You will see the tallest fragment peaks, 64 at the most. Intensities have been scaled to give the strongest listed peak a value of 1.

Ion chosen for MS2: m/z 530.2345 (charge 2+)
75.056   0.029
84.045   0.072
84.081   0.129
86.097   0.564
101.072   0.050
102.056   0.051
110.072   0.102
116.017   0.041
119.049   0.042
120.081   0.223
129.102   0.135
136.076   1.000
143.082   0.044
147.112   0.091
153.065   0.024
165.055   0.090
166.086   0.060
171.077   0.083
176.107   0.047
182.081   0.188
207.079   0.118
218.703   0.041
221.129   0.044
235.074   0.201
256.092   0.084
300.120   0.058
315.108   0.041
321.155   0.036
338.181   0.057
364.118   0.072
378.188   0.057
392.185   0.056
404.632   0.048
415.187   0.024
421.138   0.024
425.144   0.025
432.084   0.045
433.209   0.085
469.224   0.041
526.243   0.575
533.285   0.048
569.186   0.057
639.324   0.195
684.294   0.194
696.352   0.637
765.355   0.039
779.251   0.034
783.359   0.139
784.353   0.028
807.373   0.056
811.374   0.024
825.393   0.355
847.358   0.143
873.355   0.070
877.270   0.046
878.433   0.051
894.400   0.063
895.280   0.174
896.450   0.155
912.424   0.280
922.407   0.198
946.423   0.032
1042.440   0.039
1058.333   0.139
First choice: M(ox)SEGLGMRY
Reliability: 99%
Mods: oxidation on M1; Formula: C43H70N12O15S2; Error: +1.8 ppm; Backbone bonds with an ion: 8 of 8; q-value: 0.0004; From protein: Lambda-crystallin homolog (CRYL1, Q9Y2S2); Location: 224-232
Ions assigned: y1 182.081; y2 338.181; y3 469.224; y4 526.243; y5 639.324; y6 696.352; y7 825.393; y8 912.424; b2 235.074; b3 364.118; b4 421.138; y2-NH3 321.155; b2-CH4SO 171.077; b3-CH4SO 300.120; a2 207.079; immonium E-H2O 84.045; immonium L/I 86.097; immonium E 102.056; immonium Y 136.076

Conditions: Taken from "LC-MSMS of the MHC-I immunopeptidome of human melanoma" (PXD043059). organism=Homo sapiens. Sample conditions: extract: MHC class I immunoprecipitated peptides. Enzyme: none (no digestion step). The instrument was orbitrap.